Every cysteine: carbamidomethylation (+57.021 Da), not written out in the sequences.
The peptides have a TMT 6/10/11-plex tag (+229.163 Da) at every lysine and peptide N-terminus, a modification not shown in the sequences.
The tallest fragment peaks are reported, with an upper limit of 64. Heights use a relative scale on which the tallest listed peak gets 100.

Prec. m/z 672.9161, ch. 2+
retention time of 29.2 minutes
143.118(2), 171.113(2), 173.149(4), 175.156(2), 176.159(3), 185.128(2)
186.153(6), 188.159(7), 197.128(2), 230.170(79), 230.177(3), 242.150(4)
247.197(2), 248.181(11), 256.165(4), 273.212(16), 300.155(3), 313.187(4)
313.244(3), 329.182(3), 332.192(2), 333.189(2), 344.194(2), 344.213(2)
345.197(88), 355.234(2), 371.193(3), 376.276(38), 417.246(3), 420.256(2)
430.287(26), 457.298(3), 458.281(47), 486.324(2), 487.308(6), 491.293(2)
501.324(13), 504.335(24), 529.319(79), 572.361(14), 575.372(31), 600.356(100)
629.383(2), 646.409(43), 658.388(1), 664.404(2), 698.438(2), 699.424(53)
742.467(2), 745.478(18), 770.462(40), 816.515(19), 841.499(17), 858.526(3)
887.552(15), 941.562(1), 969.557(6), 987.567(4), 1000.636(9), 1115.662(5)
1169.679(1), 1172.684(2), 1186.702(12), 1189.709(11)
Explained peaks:
376.276	y1 +K
504.335	y2 +Q
575.372	y3 +A
646.409	y4 +A
745.478	y5 +V
816.515	y6 +A
887.552	y7 +A
1000.636	y8 +L
345.197	b1 +D
458.281	b2 +L
529.319	b3 +A
600.356	b4 +A
699.424	b5 +V
770.462	b6 +A
841.499	b7 +A
969.557	b8 +Q
486.324	y2-H2O
487.308	y2-NH3
629.383	y4-NH3
430.287	a2
501.324	a3
572.361	a4
742.467	a6
941.562	a8
664.404	precursor-NH3^2
143.118	internal AV-CO
171.113	internal AV
185.128	internal LA
242.150	internal AAV
256.165	internal LAA
313.187	internal AAVA
355.234	internal LAAV
230.170	whole tag
Rank 1: DLAAVAAQK, near certain, 99%
Modified residues: only the fixed ones; Molecular formula: C54[13C]8H107N13[15N]2O17; Calculated mass: 1343.8178 Da; Error: -0.1 ppm; Matched intensity: 86%; Bond coverage: 8 of 8; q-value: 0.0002; Protein match: G protein-regulated inducer of neurite outgrowth 1 (Gprin1, A0A8I6AJM0); Taxon: Rattus norvegicus; Neutral mass: 1343.818 Da

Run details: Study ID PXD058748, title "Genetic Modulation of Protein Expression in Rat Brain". organism=Rattus norvegicus. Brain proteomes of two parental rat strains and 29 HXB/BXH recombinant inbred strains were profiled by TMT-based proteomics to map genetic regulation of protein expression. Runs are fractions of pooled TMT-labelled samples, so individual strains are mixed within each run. Sample details: material: whole brain. Peptides were produced with trypsin as the protease. MS/MS on Orbitrap Fusion, fragmentation by HCD.